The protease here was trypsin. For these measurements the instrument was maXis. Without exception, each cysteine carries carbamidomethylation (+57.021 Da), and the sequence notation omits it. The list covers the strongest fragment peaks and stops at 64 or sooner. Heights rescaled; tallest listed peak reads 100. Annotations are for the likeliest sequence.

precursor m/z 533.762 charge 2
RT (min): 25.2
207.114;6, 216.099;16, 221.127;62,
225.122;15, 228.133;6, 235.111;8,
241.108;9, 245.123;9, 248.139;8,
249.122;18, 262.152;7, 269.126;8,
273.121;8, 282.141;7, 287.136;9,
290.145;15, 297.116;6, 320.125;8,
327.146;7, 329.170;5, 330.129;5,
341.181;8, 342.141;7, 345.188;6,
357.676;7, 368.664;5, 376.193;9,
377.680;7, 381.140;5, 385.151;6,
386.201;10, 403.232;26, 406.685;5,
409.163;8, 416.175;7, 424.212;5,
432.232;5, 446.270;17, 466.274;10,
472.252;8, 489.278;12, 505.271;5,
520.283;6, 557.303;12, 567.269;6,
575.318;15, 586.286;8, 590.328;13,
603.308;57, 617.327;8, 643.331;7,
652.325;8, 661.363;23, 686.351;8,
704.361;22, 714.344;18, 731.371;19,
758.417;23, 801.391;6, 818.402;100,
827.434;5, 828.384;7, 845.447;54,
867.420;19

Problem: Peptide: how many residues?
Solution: Peptide length = 9 residues.

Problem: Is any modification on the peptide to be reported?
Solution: Negative.

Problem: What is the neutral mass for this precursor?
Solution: 1065.509 Da. Working: subtract the proton mass 1.00728 from the m/z, then multiply by 2.

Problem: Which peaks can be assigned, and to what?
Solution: 290.145 y2, 403.232 y3, 603.308 y5, 731.371 y6, 818.402 y7, 249.122 b2, 273.121 y2-NH3, 386.201 y3-NH3, 586.286 y5-NH3, 714.344 y6-NH3, 357.676 y6-NH3++, 221.127 a2, 216.099 internal SQ, 269.126 internal SQA-H2O, 287.136 internal SQA, 416.175 internal SQAE

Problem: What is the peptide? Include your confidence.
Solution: TFSQAEIDR (very strong, 99%)

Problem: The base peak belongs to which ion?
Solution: m/z 818.402 corresponds to y7, i.e. the last 7 residues (SQAEIDR), charge 1+.

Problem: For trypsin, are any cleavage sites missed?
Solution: Missed sites: 0.

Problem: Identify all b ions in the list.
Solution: b2.